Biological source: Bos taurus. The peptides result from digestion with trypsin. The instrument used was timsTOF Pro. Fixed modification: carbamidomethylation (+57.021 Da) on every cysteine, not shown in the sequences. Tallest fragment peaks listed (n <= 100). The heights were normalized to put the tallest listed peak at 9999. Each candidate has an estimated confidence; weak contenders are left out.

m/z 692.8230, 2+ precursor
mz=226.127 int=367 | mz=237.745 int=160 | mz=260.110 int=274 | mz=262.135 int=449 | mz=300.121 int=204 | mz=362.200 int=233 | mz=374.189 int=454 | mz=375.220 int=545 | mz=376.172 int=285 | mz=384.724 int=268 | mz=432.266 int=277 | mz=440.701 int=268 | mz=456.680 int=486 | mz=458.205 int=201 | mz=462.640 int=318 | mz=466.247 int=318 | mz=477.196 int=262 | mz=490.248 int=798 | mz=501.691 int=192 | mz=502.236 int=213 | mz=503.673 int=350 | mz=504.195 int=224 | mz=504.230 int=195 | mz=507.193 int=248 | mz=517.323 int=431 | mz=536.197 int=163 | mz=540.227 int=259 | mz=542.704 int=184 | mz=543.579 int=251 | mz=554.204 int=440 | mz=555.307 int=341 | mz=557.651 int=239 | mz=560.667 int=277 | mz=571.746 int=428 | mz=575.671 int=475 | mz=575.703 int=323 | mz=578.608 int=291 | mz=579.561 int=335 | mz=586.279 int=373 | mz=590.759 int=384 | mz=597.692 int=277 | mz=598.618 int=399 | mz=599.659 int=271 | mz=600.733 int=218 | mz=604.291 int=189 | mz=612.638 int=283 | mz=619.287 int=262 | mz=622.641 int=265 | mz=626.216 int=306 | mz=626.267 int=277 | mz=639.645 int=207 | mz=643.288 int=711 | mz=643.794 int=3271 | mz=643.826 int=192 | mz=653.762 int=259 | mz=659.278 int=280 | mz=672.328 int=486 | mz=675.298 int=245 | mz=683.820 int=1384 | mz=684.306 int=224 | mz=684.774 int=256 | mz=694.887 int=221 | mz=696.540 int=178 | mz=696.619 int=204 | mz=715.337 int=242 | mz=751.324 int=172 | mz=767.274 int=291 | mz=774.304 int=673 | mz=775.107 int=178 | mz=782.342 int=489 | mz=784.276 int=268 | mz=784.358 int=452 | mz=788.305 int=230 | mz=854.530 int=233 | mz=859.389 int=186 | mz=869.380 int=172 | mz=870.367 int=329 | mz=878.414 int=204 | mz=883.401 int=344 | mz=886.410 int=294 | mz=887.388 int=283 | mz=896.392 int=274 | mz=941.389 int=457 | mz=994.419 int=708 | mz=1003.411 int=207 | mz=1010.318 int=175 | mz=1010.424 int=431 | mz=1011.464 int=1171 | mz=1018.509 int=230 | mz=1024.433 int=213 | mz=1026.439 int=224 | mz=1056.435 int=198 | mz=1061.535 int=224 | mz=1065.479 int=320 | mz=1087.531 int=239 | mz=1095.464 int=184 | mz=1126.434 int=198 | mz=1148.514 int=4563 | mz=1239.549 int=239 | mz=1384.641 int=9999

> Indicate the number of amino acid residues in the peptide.
11 residues in total.

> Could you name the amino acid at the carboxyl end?
K (lysine).

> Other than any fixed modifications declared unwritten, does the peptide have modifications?
The answer is no.

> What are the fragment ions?
- 262.135: y2+
- 375.220: y3+
- 490.248: y4+
- 619.287: y5+
- 782.342: y6+
- 883.401: y7+
- 1011.464: y8+
- 1148.514: y9+
- 643.288: y10++
- 374.189: b3+
- 1010.424: b8+
- 994.419: y8-NH3+
- 683.820: p-H2O++
- 684.306: p-NH3++
- 1384.641: p+
- 504.230: internal HHQT

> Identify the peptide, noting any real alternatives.
  VHHQTYEDIDK, 99%

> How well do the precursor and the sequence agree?
Taking 692.8282 as the calculated m/z, the error equals -7.5 ppm.

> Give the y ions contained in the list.
y2, y3, y4, y5, y6, y7, y8, y9 and y10.

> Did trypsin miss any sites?
No missed cleavages.